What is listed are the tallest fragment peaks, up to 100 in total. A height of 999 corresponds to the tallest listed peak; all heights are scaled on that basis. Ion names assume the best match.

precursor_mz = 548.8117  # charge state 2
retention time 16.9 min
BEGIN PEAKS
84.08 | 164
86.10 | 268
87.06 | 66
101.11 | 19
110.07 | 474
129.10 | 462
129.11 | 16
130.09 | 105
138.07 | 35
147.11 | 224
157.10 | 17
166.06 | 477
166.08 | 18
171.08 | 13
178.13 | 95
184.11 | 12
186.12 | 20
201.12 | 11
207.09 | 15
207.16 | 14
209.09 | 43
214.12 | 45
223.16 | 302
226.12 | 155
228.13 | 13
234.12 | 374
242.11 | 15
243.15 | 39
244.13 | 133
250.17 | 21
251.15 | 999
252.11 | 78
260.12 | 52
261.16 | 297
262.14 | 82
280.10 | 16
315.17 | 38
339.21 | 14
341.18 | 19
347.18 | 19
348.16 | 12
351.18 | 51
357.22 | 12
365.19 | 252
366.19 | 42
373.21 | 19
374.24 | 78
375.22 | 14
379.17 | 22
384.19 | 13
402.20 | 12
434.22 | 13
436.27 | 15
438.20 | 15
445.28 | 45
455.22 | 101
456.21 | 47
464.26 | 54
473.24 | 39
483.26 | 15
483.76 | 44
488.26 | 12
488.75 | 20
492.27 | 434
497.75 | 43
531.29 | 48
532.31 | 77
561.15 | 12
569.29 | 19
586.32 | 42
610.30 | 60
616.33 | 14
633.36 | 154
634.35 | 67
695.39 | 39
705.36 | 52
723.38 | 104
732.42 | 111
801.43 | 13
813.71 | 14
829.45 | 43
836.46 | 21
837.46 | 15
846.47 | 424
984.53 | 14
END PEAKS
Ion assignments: {"147.11": "y1 +K", "261.16": "y2 +N", "374.24": "y3 +L", "445.28": "y4 +A", "532.31": "y5 +S", "633.36": "y6 +T", "732.42": "y7 +V", "846.47": "y8 +N", "492.27": "y9 2+ +H", "251.15": "b2 +LH", "365.19": "b3 +N", "464.26": "b4 +V", "723.38": "b7 +TSA", "836.46": "b8 +L", "129.10": "y1-H2O", "130.09": "y1-NH3", "243.15": "y2-H2O", "244.13": "y2-NH3", "357.22": "y3-NH3", "616.33": "y6-NH3", "829.45": "y8-NH3", "483.26": "y9-H2O 2+", "483.76": "y9-NH3 2+", "347.18": "b3-H2O", "348.16": "b3-NH3", "705.36": "b7-H2O", "223.16": "a2", "436.27": "a4", "695.39": "a7", "186.12": "internal-NV-CO", "201.12": "internal-VT", "214.12": "internal-NV", "228.13": "internal-LN", "242.11": "internal-TSA-H2O", "252.11": "internal-HN", "260.12": "internal-TSA", "315.17": "internal-NVT", "351.18": "internal-HNV", "373.21": "internal-TSAL", "402.20": "internal-NVTS", "84.08": "Imm-K-NH3", "86.10": "Imm-L/I", "87.06": "Imm-N", "101.11": "Imm-K", "110.07": "Imm-H"}
Candidate: LHNVTSALNK
Confidence: high
Next best: -
Modified residues: none
Theoretical neutral mass: 1095.6037 Da
Bond coverage: 9 of 9
Measured neutral mass: 1095.609 Da
Residues the ladder does not order: none

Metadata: Proteins were subjected to digestion with trypsin. MS used: Q Exactive.